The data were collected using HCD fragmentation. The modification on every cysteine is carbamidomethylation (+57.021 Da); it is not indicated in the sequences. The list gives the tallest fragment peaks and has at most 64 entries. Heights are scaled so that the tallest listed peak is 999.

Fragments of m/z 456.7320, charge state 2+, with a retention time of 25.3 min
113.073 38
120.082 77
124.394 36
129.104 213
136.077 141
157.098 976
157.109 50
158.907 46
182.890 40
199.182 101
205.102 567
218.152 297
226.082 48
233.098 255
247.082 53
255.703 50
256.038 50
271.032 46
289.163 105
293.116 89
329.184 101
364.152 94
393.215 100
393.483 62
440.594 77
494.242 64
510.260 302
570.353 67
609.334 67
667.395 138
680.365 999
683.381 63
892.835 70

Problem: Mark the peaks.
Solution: 129.10 y(1)-H2O, 136.08 immonium Y, 205.10 a(2), 218.15 y(2), 233.10 b(2), 293.12 int(YE), 329.18 y(3)-H2O, 364.15 int(YEA), 510.26 y(4), 609.33 y(5), 680.37 y(6)

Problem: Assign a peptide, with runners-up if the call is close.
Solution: TMAVYEAK
Confidence: near certain